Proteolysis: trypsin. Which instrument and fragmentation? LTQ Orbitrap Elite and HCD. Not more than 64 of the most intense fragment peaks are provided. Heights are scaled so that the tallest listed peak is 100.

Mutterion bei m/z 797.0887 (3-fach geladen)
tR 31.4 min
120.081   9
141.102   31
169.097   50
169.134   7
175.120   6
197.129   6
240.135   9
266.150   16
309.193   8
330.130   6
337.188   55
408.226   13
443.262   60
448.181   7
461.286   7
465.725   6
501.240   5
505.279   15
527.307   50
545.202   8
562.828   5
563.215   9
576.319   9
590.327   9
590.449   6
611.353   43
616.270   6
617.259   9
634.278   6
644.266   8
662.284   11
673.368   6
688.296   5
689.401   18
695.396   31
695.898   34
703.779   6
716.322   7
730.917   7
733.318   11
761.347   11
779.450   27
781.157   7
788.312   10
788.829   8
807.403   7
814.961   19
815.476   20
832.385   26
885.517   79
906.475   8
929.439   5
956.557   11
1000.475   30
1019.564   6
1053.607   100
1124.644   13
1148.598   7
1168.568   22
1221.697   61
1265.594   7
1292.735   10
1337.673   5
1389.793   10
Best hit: FGQDDVVAPAPAPAPAPVVETK[+57.0215]R
Reliability: 70%
Lower-ranked matches: none of these (confidence 30%)
Peaks accounted for: 120.081 -> imm. F, 141.102 -> int(AP-CO), 169.097 -> int(AP), 169.134 -> int(PV-CO), 175.120 -> y1, 197.129 -> int(PV), 240.135 -> int(APA), 266.150 -> int(PAP), 330.130 -> int(DDV), 337.188 -> int(APAP), 443.262 -> y7 2+, 448.181 -> b4, 461.286 -> y3, 505.279 -> int(PAPAPA), 527.307 -> y9 2+, 545.202 -> b5-H2O, 562.828 -> y10 2+, 563.215 -> b5, 590.327 -> y4, 611.353 -> y11 2+, 644.266 -> b6-H2O, 662.284 -> b6, 689.401 -> y5, 695.396 -> y13 2+, 695.898 -> y13 2+ M+1, 730.917 -> y14 2+, 761.347 -> b7, 779.450 -> y15 2+, 814.961 -> y16 2+, 832.385 -> b8, 885.517 -> y7, 929.439 -> b9, 956.557 -> y8, 1000.475 -> b10, 1053.607 -> y9, 1124.644 -> y10, 1168.568 -> b12, 1221.697 -> y11, 1292.735 -> y12, 1389.793 -> y13